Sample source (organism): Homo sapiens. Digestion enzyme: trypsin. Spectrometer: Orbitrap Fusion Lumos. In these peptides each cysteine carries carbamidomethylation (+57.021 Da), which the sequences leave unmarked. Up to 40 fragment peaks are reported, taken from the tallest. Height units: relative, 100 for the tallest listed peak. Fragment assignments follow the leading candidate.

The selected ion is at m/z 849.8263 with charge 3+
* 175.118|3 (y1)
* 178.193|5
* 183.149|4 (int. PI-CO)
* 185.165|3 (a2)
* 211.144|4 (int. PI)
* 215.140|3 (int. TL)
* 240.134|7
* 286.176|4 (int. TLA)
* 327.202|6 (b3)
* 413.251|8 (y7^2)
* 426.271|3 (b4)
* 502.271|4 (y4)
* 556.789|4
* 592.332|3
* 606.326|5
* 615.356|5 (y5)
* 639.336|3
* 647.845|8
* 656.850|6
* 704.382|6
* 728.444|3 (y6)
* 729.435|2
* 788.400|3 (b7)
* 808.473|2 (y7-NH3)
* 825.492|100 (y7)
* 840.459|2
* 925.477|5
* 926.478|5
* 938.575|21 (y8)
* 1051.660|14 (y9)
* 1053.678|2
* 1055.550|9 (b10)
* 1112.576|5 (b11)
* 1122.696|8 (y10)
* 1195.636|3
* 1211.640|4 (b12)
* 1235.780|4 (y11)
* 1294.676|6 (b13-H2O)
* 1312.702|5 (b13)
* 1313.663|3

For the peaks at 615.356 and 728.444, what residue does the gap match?
Gap: 113.088 | Match: leucine or isoleucine (L/I) | Residue mass: 113.084

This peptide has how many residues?
It has 24 residues.

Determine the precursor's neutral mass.
2546.457 Da, which is the difference m/z − 1.00728 multiplied by 3.

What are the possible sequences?
VLNVNTM[Oxidation]GPIGVTLALLPLLQQAR [firm]

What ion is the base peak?
For m/z 825.492, the assignment is y7: the last 7 residues (PLLQQAR), charge 1+.

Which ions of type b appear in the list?
b3, b4, b7, b10, b11, b12 and b13.

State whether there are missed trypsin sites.
Missed cleavages: none.

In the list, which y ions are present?
y1, y4, y5, y6, y7, y8, y9, y10 and y11.